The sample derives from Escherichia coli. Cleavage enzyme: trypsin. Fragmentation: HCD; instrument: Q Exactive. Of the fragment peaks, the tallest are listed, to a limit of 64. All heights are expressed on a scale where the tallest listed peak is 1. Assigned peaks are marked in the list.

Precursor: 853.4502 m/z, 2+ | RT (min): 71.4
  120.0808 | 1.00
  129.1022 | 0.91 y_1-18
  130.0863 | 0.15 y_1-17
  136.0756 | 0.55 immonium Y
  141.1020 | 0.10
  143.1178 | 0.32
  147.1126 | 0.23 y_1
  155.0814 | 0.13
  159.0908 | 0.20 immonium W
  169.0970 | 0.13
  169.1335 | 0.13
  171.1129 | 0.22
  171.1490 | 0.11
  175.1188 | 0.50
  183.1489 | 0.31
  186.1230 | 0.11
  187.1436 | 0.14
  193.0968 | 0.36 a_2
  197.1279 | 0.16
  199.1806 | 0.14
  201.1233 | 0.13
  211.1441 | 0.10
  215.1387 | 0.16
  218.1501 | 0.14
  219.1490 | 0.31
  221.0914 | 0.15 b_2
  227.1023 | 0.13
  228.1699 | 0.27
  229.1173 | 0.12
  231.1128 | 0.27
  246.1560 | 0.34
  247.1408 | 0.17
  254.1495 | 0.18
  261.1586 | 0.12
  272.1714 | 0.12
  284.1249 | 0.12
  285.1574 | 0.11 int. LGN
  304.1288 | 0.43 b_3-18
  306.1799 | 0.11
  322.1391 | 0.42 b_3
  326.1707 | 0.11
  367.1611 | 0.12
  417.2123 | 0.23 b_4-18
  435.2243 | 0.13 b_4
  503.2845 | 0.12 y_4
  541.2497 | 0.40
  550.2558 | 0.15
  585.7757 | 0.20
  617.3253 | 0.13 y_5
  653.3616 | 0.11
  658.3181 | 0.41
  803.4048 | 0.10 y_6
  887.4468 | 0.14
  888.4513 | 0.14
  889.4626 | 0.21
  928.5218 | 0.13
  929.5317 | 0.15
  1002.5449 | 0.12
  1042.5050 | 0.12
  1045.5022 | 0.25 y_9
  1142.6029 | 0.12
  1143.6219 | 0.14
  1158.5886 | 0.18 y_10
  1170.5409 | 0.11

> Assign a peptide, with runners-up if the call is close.
GYTLILGNAWNNLEK
Estimated confidence: 0.99

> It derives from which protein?
HTH-type transcriptional repressor PurR (purR, P0ACP8), residues 89 to 103.

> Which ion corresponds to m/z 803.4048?
The ion y_6 accounts for m/z 803.4048: the last 6 residues (WNNLEK), charge 1+.